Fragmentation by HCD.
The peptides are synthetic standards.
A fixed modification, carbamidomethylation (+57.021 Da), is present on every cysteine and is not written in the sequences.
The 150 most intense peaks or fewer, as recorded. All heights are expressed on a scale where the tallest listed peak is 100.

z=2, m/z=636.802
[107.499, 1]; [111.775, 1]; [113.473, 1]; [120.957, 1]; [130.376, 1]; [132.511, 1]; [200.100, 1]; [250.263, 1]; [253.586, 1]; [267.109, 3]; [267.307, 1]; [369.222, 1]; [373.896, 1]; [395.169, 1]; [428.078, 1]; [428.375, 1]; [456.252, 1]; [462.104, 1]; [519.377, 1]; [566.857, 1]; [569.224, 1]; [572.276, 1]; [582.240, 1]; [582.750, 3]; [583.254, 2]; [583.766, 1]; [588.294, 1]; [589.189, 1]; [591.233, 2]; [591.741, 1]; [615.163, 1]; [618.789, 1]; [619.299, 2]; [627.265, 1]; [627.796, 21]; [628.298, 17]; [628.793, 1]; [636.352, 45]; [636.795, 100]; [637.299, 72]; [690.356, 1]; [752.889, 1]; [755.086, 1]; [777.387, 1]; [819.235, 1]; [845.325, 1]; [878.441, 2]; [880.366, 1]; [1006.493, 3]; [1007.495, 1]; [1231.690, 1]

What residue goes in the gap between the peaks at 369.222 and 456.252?
The step is 87.030; serine (S) has residue mass 87.032 and matches it.

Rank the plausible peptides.
EHQTSAYSPPR, high

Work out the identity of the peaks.
mz,ion
369.222,y3 +PPR
456.252,y4 +S
690.356,y6 +AY
777.387,y7 +S
878.441,y8 +T
1006.493,y9 +Q
572.276,y10²⁺ +H
267.109,b2 +EH
395.169,b3 +Q
627.796,p-H2O²⁺
628.298,p-H2O²⁺ 13C
1007.495,y9 13C

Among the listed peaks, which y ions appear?
y3, y4, y6, y7, y8, y9 and y10.

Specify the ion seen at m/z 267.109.
That peak, m/z 267.109, is b2: the first 2 residues (EH), charge 1+.

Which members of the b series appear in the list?
b2 and b3.